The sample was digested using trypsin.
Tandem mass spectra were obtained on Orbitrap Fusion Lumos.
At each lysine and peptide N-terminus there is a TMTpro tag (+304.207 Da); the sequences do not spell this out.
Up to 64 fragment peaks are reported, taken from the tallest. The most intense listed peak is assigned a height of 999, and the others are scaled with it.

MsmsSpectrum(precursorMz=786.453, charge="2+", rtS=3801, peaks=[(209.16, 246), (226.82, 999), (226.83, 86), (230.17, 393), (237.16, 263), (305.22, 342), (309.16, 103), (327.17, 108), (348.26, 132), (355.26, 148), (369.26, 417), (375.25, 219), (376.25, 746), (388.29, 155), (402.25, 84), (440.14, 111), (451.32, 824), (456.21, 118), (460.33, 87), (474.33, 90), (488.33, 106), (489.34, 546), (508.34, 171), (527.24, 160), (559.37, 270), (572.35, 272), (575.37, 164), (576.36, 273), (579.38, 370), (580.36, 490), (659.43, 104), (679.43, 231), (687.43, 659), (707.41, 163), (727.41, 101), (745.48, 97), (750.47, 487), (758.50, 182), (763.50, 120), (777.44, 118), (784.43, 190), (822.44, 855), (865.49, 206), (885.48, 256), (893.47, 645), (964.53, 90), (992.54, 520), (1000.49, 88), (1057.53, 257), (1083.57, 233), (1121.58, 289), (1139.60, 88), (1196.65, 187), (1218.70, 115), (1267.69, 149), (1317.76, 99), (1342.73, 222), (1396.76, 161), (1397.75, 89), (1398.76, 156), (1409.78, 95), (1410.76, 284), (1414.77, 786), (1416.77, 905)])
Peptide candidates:
1) ALSMDAVQ(deam)K (99%)
Modifications: deamidation on Q8
Calculated monoisotopic mass: 1570.8886 Da
Backbone bonds with an ion: 8 of 8
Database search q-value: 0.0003
What each peak is: 305.22 (cleaved tag), 348.26 (a1), 376.25 (b1), 451.32 (y1), 489.34 (b2), 576.36 (b3), 580.36 (y2), 679.43 (y3), 707.41 (b4), 750.47 (y4), 777.44 (precursor-H2O++), 822.44 (b5), 865.49 (y5), 893.47 (b6), 992.54 (b7), 1083.57 (y7), 1121.58 (b8), 1196.65 (y8)